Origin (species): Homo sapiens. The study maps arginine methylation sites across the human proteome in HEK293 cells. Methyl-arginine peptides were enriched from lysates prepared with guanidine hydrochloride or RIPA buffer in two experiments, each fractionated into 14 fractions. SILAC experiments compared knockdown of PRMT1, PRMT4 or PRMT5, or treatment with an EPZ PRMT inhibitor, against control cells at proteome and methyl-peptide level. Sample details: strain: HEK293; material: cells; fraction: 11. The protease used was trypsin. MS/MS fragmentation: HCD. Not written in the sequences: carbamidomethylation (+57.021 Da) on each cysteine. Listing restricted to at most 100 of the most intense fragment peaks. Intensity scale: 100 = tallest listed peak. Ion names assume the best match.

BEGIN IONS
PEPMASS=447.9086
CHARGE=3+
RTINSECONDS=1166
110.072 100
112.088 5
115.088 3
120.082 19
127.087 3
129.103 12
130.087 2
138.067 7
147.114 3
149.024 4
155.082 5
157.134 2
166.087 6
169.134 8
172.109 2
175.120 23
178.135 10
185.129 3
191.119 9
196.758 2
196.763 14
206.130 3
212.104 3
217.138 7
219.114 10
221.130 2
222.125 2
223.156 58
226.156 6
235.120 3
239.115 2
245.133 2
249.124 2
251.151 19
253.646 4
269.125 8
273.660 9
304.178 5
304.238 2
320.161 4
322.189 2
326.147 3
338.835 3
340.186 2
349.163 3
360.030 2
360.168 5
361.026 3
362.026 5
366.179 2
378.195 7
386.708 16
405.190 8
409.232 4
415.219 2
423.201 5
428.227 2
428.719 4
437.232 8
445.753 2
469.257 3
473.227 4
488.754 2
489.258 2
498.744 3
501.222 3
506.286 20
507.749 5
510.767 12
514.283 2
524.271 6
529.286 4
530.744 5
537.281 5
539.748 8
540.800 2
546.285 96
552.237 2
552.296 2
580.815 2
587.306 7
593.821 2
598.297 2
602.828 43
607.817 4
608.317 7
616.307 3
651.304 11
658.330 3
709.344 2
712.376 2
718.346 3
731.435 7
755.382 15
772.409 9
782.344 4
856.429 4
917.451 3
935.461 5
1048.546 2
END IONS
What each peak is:
175.120 y1
273.660 y4++
772.409 y6
386.708 y6++
437.232 y7++
510.767 y8++
546.285 y9++
602.828 y10++
251.151 b2
322.189 b3
469.257 b4
529.286 y4-NH3
658.330 y5-NH3
755.382 y6-NH3
378.195 y6-NH3++
856.429 y7-NH3
428.227 y7-H2O++
428.719 y7-NH3++
537.281 y9-H2O++
593.821 y10-H2O++
304.178 b3-H2O
552.296 b5-H2O
223.156 a2
157.134 internal-IA-CO
185.129 internal-IA
191.119 internal-AF-CO
219.114 internal-AF
221.130 internal-FT-CO
249.124 internal-FT
320.161 internal-AFT
598.297 internal-PESQR
110.072 Imm-H
112.088 Imm-R-NH3
120.082 Imm-F
Top candidate: HIAFTPESQRR
Est. probability: 0.99
Formula: C58H92N20O17; Bonds covered: 7 of 10; From protein: Serine/threonine-protein phosphatase 6 regulatory subunit 3 (PPP6R3, Q5H9R7); Organism: Homo sapiens; Order not shown by the fragments: P6-E7, S8-R10